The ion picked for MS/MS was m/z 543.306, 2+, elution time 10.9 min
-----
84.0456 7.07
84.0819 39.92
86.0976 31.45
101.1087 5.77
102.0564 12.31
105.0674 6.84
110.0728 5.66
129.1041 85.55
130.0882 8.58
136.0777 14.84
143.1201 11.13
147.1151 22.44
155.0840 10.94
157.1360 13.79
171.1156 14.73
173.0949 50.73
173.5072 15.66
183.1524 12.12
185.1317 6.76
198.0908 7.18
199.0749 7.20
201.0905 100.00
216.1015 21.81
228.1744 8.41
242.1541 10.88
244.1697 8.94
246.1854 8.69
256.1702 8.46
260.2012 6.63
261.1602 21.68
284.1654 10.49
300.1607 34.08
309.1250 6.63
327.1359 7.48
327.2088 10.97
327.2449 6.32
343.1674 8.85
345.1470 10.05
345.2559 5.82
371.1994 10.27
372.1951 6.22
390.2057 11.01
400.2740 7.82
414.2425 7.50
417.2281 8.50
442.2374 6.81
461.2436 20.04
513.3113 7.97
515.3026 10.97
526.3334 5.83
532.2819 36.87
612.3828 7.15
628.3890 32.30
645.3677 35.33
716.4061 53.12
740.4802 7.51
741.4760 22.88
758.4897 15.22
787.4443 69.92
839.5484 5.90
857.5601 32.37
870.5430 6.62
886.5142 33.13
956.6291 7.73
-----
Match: [Acetyl]-SSQIIDRPK 99%
Monoisotopic mass: 1084.5877 Da
Residues the ladder does not order: S1-Q3
Explained peaks: 84.0456 [imm(Q-NH3)] | 84.0819 [imm(K-NH3)] | 86.0976 [imm(L/I)] | 101.1087 [imm(K)] | 102.0564 [a1] | 129.1041 [y1-H2O] | 130.0882 [y1-NH3] | 147.1151 [y1] | 199.0749 [b2-H2O] | 244.1697 [y2] | 327.1359 [b3-H2O] | 345.1470 [b3] | 400.2740 [y3] | 515.3026 [y4] | 628.3890 [y5] | 741.4760 [y6]
Likely interfering peptide: AEVAALAAENK, 2+, precursor 543.80. Ions: 201.0905 [b2] | 261.1602 [y2] | 300.1607 [b3] | 371.1994 [b4] | 390.2057 [y3] | 442.2374 [b5] | 461.2436 [y4] | 532.2819 [y5] | 645.3677 [y6] | 716.4061 [y7] | 787.4443 [y8] | 886.5142 [y9]

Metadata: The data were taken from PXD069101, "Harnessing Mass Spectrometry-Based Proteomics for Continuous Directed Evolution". The sample under study is from Saccharomyces cerevisiae. Recorded for this sample: method: nano C18 LC, Orbitrap Fusion DDA, label-free. Proteolysis was carried out with trypsin. Precursor fragmentation: HCD.